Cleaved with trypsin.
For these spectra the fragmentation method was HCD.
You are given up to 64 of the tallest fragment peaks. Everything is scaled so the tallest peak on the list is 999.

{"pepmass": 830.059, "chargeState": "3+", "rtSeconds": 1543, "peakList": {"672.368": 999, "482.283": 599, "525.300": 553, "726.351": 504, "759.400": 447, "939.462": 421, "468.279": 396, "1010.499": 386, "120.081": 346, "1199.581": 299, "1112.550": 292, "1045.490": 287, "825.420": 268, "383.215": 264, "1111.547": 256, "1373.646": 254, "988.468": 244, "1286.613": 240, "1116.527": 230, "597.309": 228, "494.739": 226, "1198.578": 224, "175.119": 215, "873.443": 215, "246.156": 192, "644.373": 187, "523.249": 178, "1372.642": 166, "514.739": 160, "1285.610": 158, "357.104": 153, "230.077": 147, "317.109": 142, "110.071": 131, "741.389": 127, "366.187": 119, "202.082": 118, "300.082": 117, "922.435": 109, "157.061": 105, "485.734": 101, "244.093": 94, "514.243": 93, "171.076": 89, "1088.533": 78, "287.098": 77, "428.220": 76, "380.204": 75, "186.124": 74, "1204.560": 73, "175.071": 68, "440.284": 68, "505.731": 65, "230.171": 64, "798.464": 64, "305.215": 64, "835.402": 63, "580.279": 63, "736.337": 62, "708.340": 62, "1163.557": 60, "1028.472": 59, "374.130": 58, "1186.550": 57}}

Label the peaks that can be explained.
- 175.119: y1
- 246.156: y2
- 383.215: y3
- 482.283: y4
- 597.309: y5
- 726.351: y6
- 825.420: y7
- 939.462: y8
- 1010.499: y9
- 1111.547: y10
- 1198.578: y11
- 1285.610: y12
- 1372.642: y13
- 468.279: b1
- 525.300: b2
- 672.368: b3
- 759.400: b4
- 873.443: b5
- 988.468: b6
- 1045.490: b7
- 1116.527: b8
- 366.187: y3-NH3
- 580.279: y5-NH3
- 708.340: y6-H2O
- 922.435: y8-NH3
- 741.389: b4-H2O
- 1028.472: b7-NH3
- 440.284: a1
- 644.373: a3
- 1088.533: a8
- 157.061: int(SS-H2O)
- 175.071: int(SS)
- 202.082: int(SN)
- 230.077: int(ND)
- 244.093: int(DGA)
- 287.098: int(NDG)
- 317.109: int(SND)
- 374.130: int(SNDG)
- 110.071: imm. H
- 120.081: imm. F
- 305.215: tag ion
- 1112.550: y10 iso1
- 1199.581: y11 iso1
- 1286.613: y12 iso1
- 1373.646: y13 iso1

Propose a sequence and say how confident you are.
[TMTpro]-YGFSNDGASSSTANVEDVHAR
Posterior probability: 0.99

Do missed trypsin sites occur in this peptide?
No missed cleavages.

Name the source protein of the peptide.
17S U2 SnRNP complex component HTATSF1 (HTATSF1, O43719), residues 75 to 95.

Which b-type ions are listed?
b1, b2, b3, b4, b5, b6, b7 and b8.